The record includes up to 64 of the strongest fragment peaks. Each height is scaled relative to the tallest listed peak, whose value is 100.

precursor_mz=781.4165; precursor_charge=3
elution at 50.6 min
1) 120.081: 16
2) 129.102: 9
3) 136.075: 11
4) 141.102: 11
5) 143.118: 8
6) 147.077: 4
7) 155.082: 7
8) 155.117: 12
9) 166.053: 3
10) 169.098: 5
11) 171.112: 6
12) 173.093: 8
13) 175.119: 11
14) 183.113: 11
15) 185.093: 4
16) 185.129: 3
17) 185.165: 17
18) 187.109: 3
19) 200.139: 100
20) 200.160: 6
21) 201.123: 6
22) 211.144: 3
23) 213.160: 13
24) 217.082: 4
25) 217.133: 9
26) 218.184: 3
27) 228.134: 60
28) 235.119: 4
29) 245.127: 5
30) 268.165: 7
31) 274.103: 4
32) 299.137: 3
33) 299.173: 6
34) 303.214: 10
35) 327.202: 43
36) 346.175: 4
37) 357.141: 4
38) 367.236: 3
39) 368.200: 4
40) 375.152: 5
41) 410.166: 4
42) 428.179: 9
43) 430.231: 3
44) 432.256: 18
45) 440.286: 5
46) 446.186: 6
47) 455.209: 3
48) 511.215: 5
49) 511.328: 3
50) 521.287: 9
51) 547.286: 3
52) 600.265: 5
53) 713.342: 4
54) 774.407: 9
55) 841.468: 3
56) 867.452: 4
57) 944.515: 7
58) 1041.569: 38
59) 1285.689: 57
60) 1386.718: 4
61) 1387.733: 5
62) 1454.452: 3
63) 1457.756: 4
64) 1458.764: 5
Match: NIVIATGSEATPFPGLNIDEKR (confident, 99%)
Elemental formula: C103H168N28O34; Theoretical neutral mass: 2341.2278 Da; Mass error: -0.0 ppm; Backbone bonds with an ion: 12 of 21; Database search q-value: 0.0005; Source protein: Dihydrolipoyl dehydrogenase (AFUA_2G02100, Q4WIE8)
Fragment assignments: 120.08 imm. F, 143.12 internal-GL-CO, 155.08 internal-PG, 171.11 internal-GL, 173.09 internal-AT, 175.12 y1, 185.13 internal-IA, 185.17 internal-IV-CO, 200.14 a2, 213.16 internal-IV, 217.08 internal-SE, 217.13 internal-PF-CO, 228.13 b2, 245.13 internal-PF, 268.17 internal-PGL, 274.10 internal-GSE, 303.21 y2, 327.20 b3, 346.18 internal-TPF, 375.15 internal-TGSE, 432.26 y3, 440.29 b4, 511.33 b5, 521.29 y9 2+, 547.29 y4, 774.41 y6, 867.45 b9-H2O, 944.52 y8, 1041.57 y9, 1285.69 y11

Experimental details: Sample conditions: material: conidial surface peptides (trypsin shaving); medium: potato dextrose agar. The digesting enzyme was trypsin. Acquisition instrument: Q Exactive HF.